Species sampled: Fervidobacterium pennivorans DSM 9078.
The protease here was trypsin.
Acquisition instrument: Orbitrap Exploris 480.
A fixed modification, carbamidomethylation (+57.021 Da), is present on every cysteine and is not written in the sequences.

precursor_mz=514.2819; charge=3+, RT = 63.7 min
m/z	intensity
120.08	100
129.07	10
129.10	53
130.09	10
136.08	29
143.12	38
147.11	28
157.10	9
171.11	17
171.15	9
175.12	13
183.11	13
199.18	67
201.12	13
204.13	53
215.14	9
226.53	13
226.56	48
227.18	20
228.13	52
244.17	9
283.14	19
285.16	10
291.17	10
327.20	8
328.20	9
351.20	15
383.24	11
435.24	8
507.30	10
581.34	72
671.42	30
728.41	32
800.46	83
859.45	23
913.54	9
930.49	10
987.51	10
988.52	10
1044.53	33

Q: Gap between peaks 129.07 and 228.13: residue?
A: The gap comes to 99.06. The residue that fits is valine (V), residue mass 99.07.

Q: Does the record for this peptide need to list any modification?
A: No, nothing to report.

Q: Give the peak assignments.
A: y1 +K at 147.11 | y3 +HV at 383.24 | y5 +PT at 581.34 | y5^2 at 291.17 | y6 +F at 728.41 | y7 +M at 859.45 | y8 +A at 930.49 | y9 +G at 987.51 | y10 +G at 1044.53 | b2 +AG at 129.07 | b3 +V at 228.13 | b4 +V at 327.20 | y1-18 at 129.10 | y1-17 at 130.09 | internal GLGG at 285.16 | internal PTHV at 435.24 | imm. F at 120.08 | y9 13C at 988.52

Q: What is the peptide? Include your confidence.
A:
  AGVVGLGGAMFPTHVK - firm, 99%

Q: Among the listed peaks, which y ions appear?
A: y1, y3, y5, y6, y7, y8, y9 and y10.

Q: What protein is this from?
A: Ion-translocating oxidoreductase complex subunit C (rnfC, H9U9Z4), residues 130 to 145.

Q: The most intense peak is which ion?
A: Identity of m/z 120.08: imm. F - the immonium ion of phenylalanine.